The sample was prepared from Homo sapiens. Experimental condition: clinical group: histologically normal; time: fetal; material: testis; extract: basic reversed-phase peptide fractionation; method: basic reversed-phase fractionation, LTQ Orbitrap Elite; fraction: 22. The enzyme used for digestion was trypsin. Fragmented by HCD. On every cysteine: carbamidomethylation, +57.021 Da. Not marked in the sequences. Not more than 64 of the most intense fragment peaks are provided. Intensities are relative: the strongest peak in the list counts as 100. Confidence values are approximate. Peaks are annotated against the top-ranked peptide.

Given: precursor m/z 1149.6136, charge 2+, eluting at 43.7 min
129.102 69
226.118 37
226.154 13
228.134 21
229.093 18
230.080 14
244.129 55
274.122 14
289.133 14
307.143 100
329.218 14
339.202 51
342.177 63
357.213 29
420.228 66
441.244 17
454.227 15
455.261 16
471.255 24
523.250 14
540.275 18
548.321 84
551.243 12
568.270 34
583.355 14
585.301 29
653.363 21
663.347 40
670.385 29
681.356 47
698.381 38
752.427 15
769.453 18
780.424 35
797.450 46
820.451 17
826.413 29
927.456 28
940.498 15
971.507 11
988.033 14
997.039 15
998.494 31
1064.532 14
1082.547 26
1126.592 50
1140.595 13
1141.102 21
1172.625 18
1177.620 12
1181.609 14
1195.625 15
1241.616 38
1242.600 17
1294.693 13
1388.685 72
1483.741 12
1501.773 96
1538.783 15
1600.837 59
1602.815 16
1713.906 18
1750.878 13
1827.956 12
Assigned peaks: 307.143: y2 +CK, 420.228: y3 +L, 548.321: y4 +K, 663.347: y5 +D, 826.413: y6 +Y, 927.456: y7 +T, 998.494: y8 +A, 1126.592: y9 +K, 1241.616: y10 +D, 1388.685: y11 +F, 1501.773: y12 +L, 1600.837: y13 +V, 1713.906: y14 +L, 1827.956: y15 +N, 971.507: y16 2+ +N, 244.129: b2 +DK, 357.213: b3 +L, 471.255: b4 +N, 585.301: b5 +N, 698.381: b6 +L, 797.450: b7 +V, 1172.625: b10 +LFD, 1750.878: b15, 129.102: y1-H2O, 289.133: y2-H2O, 1483.741: y12-H2O, 226.118: b2-H2O, 339.202: b3-H2O, 454.227: b4-NH3, 568.270: b5-NH3, 681.356: b6-NH3, 780.424: b7-NH3, 988.033: b17-NH3 2+, 329.218: a3, 670.385: a6, 769.453: a7, 1140.595: parent-H2O 2+, 1141.102: parent-NH3 2+, 228.134: internal-LN, 229.093: internal-NN, 274.122: internal-LC, 342.177: internal-LNN, 441.244: internal-NNLV, 455.261: internal-LNNL
Peptide: DKLNNLVLFDKATYDKLCK, 99%
Modifications: only the fixed ones
Molecular formula: C103H168N26O31S
Bonds covered: 16 of 18
Protein's organism: Homo sapiens
Measured neutral mass: 2297.213 Da
Stretches of unproven order: D1-K2, C18-K19